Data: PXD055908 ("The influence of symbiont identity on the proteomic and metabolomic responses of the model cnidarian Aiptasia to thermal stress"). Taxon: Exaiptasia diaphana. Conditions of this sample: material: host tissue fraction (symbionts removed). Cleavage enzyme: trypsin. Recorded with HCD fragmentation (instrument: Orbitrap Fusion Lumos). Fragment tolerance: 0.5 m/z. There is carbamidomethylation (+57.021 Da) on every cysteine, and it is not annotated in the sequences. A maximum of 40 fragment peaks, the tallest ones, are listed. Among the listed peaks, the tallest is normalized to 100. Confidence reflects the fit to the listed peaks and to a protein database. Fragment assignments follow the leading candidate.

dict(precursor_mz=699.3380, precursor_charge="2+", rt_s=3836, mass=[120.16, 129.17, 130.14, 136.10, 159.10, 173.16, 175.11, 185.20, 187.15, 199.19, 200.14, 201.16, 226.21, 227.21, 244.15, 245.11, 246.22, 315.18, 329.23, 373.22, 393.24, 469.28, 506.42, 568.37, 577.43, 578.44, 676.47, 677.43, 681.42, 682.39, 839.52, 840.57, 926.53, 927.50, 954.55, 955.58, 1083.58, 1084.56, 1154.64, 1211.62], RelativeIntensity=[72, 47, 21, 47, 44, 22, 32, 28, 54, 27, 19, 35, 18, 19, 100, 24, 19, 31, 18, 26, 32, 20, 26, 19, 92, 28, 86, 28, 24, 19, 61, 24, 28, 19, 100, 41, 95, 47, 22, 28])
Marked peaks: b3+ at 244.15, y8+ at 954.55, y9+ at 1083.58, y5+ at 577.43, y6+ at 676.47, imm(F) at 120.16, y7+ at 839.52, b2+ at 187.15, imm(Y) at 136.10, y9+ M+1 at 1084.56, a2+ at 159.10, y8+ M+1 at 955.58, y1+ at 175.11, y3+ at 393.24, b4+ at 315.18, y6+ M+1 at 677.43, y11+ at 1211.62, y5+ M+1 at 578.44, y4+ at 506.42, y7+ M+1 at 840.57, y10+ at 1154.64, y2+ at 246.22, b3-H2O+ at 226.21
Sequence: DAGAEDYVALFAR (99%)
Precursor mass error: -0.6 ppm
Share of listed intensity explained: 73%
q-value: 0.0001
Order not shown by the fragments: D1-A2